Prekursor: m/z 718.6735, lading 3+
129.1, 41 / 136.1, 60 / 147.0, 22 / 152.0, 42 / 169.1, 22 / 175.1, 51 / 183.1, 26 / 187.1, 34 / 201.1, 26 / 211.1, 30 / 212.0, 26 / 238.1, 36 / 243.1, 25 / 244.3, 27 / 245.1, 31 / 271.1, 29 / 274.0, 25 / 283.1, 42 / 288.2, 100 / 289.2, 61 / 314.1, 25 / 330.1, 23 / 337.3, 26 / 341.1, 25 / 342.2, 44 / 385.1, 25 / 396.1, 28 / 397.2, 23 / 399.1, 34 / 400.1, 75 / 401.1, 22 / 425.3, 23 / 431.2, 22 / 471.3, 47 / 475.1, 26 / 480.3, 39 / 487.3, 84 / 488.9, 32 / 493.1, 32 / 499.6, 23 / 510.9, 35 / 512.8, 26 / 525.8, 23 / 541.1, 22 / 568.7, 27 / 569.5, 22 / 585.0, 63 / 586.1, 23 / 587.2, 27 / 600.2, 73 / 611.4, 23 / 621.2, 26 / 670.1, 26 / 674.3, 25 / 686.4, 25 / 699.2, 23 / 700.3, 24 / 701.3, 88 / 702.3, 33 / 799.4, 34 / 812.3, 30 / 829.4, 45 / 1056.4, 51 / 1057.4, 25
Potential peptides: {"GVGGAGVVSADEEVQTLS[Phospho]GSVR": "90%", "GVGGAGVVSADEEVQTLSGS[Phospho]VR": "5%"}
These differ only in where the modification sits.
PTMs: phosphorylation on S18
Elemental formula: C85H145N26O37P
Monoisotopic mass: 2153.0002 Da
Cleavages seen: 7 of 21
Peak annotations under the best match: 129.1 a(2) | 175.1 y(1) | 243.1 a(4) | 244.3 y(5)-98^2 | 271.1 b(4) | 274.0 y(2) | 342.2 b(5) | 399.1 b(6) | 480.3 b(7)-18 | 487.3 y(5)-98 | 686.4 prec-98^3 | 700.3 y(12)^2 | 701.3 y(7)-98 | 702.3 y(7)-98+i | 799.4 y(7)

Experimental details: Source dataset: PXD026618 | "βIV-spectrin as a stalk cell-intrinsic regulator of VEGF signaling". Species: Mus musculus. The study asks how the cytoskeletal protein betaIV-spectrin regulates sprouting angiogenesis and VEGF receptor 2 signaling. Proteomes and phosphoproteomes of control and betaIV-spectrin knockdown (shRNA) mouse embryonic endothelial cells were compared by label-free LC-MS/MS. Experimental condition: material: endothelial cells; extract: phosphopeptide enrichment, TiO2. Which instrument? Orbitrap Fusion Lumos. Fragment tolerance: 0.5 m/z.